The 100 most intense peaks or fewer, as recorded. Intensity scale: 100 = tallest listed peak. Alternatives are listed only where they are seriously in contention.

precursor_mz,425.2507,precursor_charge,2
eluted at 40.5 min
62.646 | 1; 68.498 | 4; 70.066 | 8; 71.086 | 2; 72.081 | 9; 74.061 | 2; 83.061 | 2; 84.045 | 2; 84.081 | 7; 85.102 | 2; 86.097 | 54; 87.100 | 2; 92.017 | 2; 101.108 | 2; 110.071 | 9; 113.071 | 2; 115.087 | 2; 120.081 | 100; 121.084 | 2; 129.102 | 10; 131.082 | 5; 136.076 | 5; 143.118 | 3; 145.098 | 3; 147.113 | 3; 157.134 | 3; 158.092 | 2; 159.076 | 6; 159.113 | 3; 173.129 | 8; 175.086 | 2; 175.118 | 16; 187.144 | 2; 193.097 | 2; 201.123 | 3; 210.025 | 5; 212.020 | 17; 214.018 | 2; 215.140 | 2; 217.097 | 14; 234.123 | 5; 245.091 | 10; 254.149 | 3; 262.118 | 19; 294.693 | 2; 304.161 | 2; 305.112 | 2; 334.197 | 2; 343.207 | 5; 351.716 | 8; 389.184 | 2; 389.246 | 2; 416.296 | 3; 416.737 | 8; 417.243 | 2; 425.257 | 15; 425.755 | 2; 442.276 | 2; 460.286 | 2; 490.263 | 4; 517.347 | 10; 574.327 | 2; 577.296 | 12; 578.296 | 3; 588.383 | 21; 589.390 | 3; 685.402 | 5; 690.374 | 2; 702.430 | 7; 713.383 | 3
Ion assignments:
  147.11 y1
  416.30 y3
  517.35 y4
  588.38 y5
  294.69 y5^2
  702.43 y6
  351.72 y6^2
  262.12 b2
  129.10 y1-H2O
  685.40 y6-NH3
  343.21 y6-NH3^2
  245.09 b2-NH3
  234.12 a2
  416.74 p-NH3^2
  187.14 int(TL-CO)
  215.14 int(TL)
  442.28 int(ATLR)
  74.06 Imm-T
  84.08 Imm-K-NH3
  86.10 Imm-L/I
  101.11 Imm-K
  120.08 Imm-F
  87.10 Imm-L/I isotope
  121.08 Imm-F isotope
  417.24 p-NH3^2 isotope
  589.39 y5 isotope
Best hit: FNATLRK
Confidence: near certain
PTMs: none
Elemental formula: C38H64N12O10
Theoretical neutral mass: 848.4868 Da
Error: +0.0 ppm
Intensity explained: 59%
Backbone bonds with an ion: 5 of 6
Protein's organism: Pseudomonas aeruginosa
Precursor neutral mass: 848.487 Da
Stretches of unproven order: L5-R6

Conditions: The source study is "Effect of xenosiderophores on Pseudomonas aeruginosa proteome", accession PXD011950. In terms of species, the sample is from Pseudomonas aeruginosa PAO1. Recorded for this sample: strain: PAO1; material: cell lysate; medium: iron-starvation medium. Enzyme: trypsin. Spectra were acquired on Q Exactive.